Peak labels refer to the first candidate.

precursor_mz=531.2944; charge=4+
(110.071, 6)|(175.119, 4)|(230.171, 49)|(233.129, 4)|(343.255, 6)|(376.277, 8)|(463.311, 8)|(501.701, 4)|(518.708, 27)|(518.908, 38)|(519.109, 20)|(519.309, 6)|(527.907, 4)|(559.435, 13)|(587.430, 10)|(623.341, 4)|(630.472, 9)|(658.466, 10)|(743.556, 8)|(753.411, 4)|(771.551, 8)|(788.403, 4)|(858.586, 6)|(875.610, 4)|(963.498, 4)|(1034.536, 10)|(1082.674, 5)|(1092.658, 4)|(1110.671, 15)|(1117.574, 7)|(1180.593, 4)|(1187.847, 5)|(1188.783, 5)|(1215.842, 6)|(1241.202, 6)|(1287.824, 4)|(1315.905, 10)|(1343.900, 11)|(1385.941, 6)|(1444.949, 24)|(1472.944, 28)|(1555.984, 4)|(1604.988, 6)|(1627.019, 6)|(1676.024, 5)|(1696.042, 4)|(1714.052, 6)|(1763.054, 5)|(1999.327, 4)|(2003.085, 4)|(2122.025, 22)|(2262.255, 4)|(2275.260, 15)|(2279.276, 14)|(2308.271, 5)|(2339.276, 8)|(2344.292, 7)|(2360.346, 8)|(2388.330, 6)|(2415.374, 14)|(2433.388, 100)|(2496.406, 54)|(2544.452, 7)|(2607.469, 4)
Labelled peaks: 376.28: y1 +K[+229.1629], 463.31: y2 +S, 623.34: y3 +C[+57.0215], 343.26: b1 +[+229.1629]-I, 753.41: b5, 1110.67: b6 +K[+229.1629], 1092.66: b6-H2O, 1082.67: a6, 110.07: Imm-H, 230.17: whole tag
What it could be:
1. [+229.1629]-IHSGEK[+229.1629]PYEC[+57.0215]SK[+229.1629] [0.90]
Modified residues: a TMT 6/10/11-plex tag on the N-terminus, a TMT 6/10/11-plex tag on K6, carbamidomethylation on C10 and a TMT 6/10/11-plex tag on K12 | Precursor mass error: -0.6 ppm | Explained intensity: 15% | Bond coverage: 6 of 11 | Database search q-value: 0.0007 | Protein match: RB-associated KRAB zinc finger protein (RBAK, Q9NYW8) | Residues whose order the peaks leave open: H2-E5, P7-E9

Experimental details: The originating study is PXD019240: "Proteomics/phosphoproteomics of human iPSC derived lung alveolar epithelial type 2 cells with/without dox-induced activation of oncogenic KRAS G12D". Sampled organism(s): Homo sapiens. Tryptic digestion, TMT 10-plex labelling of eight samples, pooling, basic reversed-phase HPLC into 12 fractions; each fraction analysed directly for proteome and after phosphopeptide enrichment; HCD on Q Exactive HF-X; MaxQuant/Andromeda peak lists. Conditions of this sample: strain: iPSC line with NKX2-1 GFP and SFTPC tdTomato reporters; material: iPSC-derived alveolar epithelial type 2 cells; genotype: doxycycline-inducible KRAS G12D in AAVS1; extract: whole proteome; tmt mix: doxycycline vs vehicle. Protease for the digest: trypsin. These spectra were measured on Q Exactive HF-X. The peak lists were processed by MaxQuant, which moves fragments of known charge to their 1+ m/z.